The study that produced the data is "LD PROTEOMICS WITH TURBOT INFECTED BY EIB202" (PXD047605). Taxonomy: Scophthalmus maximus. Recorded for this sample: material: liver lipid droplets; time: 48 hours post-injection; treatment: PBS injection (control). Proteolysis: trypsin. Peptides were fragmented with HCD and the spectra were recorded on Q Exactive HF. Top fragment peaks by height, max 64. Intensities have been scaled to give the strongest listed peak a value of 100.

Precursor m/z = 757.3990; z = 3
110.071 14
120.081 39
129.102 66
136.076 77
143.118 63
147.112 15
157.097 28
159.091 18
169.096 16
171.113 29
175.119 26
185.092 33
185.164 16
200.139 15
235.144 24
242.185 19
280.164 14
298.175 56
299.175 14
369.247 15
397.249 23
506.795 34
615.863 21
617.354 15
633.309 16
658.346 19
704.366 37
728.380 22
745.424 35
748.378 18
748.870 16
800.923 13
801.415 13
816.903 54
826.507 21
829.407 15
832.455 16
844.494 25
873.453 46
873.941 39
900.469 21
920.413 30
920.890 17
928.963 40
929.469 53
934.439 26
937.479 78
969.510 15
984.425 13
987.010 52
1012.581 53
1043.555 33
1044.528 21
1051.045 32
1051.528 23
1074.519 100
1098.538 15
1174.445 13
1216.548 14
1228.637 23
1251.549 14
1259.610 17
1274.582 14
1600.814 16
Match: SPLVQIYELEEHKIETWR [0.80]; SPLVQIYELEEHKLETWR [0.15]
These differ only by I and L, which have the same mass.
Precursor neutral mass: 2269.175 Da
Assigned peaks, taking the likeliest candidate: 937.479 = y(14)++, 136.076 = immonium Y, 298.175 = b(3), 816.903 = y(12)++, 929.469 = y(14)-NH3++ isotope, 987.010 = y(15)++, 873.453 = y(13)++, 928.963 = y(14)-NH3++, 704.366 = y(5), 1043.555 = y(16)++, 185.092 = b(2), 157.097 = a(2), 175.119 = y(1), 397.249 = b(4), 658.346 = y(15)+++, 159.091 = immonium W, 832.455 = y(6), 369.247 = a(4), 969.510 = y(7), 110.071 = immonium H, 280.164 = b(3)-H2O